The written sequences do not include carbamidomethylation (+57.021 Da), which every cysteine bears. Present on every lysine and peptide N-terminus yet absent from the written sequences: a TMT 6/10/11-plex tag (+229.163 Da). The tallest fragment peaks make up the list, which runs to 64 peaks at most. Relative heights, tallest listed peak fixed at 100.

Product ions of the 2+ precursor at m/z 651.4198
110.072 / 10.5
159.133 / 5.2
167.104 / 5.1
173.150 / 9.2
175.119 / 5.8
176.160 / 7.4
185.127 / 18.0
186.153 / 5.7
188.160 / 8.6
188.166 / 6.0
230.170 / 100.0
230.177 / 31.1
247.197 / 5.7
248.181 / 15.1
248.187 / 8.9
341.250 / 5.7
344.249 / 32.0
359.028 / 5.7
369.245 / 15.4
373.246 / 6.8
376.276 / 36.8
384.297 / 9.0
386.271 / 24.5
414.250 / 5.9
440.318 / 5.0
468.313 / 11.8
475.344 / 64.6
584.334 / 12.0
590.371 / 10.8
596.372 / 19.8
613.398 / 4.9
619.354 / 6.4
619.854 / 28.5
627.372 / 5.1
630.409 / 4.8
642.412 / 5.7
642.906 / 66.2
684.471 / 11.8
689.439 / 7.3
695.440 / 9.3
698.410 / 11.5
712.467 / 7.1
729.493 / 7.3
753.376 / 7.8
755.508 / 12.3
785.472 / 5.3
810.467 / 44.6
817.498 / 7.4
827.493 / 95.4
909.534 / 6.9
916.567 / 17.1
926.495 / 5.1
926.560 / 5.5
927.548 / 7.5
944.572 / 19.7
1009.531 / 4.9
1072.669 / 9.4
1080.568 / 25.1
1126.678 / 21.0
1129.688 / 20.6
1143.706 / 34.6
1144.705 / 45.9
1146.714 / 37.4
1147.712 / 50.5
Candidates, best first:
1. RVQVDVK: 99%
Molecular formula: C52[13C]8H106N14[15N]2O15; Calculated monoisotopic mass: 1300.8233 Da; Mass error: +1.4 ppm; Share of listed intensity explained: 48%; Protein match: Transcription intermediary factor 1-beta (TRIM28, Q13263); Protein positions: 290-296; Neutral mass: 1300.825 Da; Stretches of unproven order: none
Peak labels: 230.170 is intact tag | 376.276 is y1 | 386.271 is b1 | 414.250 is b5^2+ | 468.313 is b2-NH3 | 475.344 is y2 | 590.371 is y3 | 596.372 is b3-NH3 | 613.398 is b3 | 642.412 is precursor-H2O^2+ | 642.906 is precursor-NH3^2+ | 684.471 is a4 | 689.439 is y4 | 695.440 is b4-NH3 | 712.467 is b4 | 810.467 is b5-NH3 | 817.498 is y5 | 827.493 is b5 | 909.534 is b6-NH3 | 916.567 is y6 | 926.560 is b6

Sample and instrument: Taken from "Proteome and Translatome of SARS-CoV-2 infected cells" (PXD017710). Origin (species): Homo sapiens. Conditions of this sample: run type: fraction series; material: cells; fraction: 5. Cleavage enzyme: trypsin. Spectra from Q Exactive HF, fragmentation method HCD.